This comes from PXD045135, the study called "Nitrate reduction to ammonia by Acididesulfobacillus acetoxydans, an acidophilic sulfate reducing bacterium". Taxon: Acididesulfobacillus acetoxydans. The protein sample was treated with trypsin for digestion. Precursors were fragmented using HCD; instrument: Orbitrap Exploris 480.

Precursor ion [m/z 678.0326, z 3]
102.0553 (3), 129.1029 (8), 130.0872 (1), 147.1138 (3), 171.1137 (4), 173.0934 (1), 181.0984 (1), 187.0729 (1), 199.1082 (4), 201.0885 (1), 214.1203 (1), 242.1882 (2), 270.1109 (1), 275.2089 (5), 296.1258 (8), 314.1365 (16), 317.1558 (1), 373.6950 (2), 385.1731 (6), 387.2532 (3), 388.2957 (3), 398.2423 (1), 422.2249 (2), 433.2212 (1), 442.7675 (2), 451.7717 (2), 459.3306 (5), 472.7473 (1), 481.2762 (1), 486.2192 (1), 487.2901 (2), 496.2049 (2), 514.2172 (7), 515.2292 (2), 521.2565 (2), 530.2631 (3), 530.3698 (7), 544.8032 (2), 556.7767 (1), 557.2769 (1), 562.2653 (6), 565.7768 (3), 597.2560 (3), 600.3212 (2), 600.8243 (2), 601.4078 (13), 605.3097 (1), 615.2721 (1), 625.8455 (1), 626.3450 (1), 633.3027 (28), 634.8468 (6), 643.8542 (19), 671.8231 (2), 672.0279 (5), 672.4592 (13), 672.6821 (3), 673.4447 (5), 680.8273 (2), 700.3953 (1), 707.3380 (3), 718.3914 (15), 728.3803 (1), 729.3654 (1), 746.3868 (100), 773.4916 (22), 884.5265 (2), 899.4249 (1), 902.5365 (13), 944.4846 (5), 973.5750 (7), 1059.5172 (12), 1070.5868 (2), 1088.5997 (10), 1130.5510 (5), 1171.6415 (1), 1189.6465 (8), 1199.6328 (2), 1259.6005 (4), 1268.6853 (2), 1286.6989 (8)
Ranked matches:
#1 RFEEALPTDAETAAAALKK - confident, 99%
Modifications: none | Chemical formula: C89H146N24O30 | Theoretical neutral mass: 2031.0637 Da | Error: +6.0 ppm | Cleavages seen: 16 of 18 | Source protein: Small ribosomal subunit protein bS20 (rpsT, A0A8S0W616) | Organism: Acididesulfobacillus acetoxydans | Measured neutral mass: 2031.076 Da | Residues the ladder does not order: R1-E3
Fragment ions: y1 at 147.11, y2 at 275.21, y3 at 388.30, y4 at 459.33, y5 at 530.37, y6 at 601.41, y8 at 773.49, y8(2+) at 387.25, y9 at 902.54, y9(2+) at 451.77, y10 at 973.58, y10(2+) at 487.29, y11 at 1088.60, y11(2+) at 544.80, y12 at 1189.65, y13 at 1286.70, y13(2+) at 643.85, y14(2+) at 700.40, b3 at 433.22, b4 at 562.27, b5 at 633.30, b5(2+) at 317.16, b6 at 746.39, b6(2+) at 373.70, b7(2+) at 422.22, b8 at 944.48, b8(2+) at 472.75, b9 at 1059.52, b9(2+) at 530.26, b10 at 1130.55, b10(2+) at 565.78, b11 at 1259.60, b12(2+) at 680.83, y1-H2O at 129.10, y1-NH3 at 130.09, y9-H2O at 884.53, y9-H2O(2+) at 442.77, y11-H2O at 1070.59, y12-H2O at 1171.64, y13-H2O at 1268.69, y13-H2O(2+) at 634.85, b6-H2O at 728.38, b6-NH3 at 729.37, b9-H2O(2+) at 521.26, b10-H2O(2+) at 556.78, b12-H2O(2+) at 671.82, b13-H2O(2+) at 707.34, a5 at 605.31, a6 at 718.39, prec-H2O(3+) at 672.03, int. PT-CO at 171.11, int. TA at 173.09, int. PT-H2O at 181.10, int. DA at 187.07, int. PT at 199.11, int. EA at 201.09, int. AAA at 214.12, int. LK at 242.19, int. PTD-H2O at 296.13, int. PTD at 314.14, int. PTDA at 385.17, int. PTDAE at 514.22, Imm-E at 102.06, b10-H2O(2+) isotope at 557.28